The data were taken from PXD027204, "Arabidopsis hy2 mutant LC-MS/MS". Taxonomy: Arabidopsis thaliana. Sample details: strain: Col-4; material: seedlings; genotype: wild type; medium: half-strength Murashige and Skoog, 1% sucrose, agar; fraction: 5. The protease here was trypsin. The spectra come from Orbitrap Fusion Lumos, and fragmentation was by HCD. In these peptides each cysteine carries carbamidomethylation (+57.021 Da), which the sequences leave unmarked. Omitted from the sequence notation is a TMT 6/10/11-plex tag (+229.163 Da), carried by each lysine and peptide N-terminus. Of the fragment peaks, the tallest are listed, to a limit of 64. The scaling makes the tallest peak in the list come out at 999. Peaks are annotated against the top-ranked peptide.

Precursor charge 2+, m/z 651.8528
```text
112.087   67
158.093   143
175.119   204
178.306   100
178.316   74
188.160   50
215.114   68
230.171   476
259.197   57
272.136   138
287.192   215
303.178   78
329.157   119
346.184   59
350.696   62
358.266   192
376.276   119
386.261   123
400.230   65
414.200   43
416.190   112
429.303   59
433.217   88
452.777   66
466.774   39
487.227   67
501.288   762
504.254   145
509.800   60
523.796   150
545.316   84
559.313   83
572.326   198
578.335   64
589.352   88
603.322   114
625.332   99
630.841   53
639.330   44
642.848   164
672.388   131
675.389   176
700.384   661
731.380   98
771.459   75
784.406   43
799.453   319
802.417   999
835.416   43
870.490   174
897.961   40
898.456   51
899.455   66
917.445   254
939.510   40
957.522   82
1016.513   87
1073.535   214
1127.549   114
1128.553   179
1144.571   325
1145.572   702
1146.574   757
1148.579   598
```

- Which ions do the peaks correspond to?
  802.417 is y9 | 501.288 is b3 | 700.384 is b5 | 230.171 is intact tag | 799.453 is b6 | 917.445 is y10 | 287.192 is b1 | 175.119 is y1 | 572.326 is b4 | 358.266 is a2 | 870.490 is b7 | 642.848 is parent-H2O^2 | 504.254 is y6 | 158.093 is y1-NH3 | 272.136 is y3-NH3 | 672.388 is a5 | 386.261 is b2 | 329.157 is y4-NH3 | 603.322 is y7 | 416.190 is y5-NH3 | 731.380 is y8 | 433.217 is y5 | 1016.513 is y11 | 957.522 is b8 | 771.459 is a6 | 215.114 is y2-NH3 | 487.227 is y6-NH3 | 112.087 is imm R-NH3 | 346.184 is y4 | 259.197 is a1 | 414.200 is int VDAQ | 784.406 is y9-H2O | 939.510 is b8-H2O

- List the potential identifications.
  GVDAQVASGGGR
Chance of being right: 99%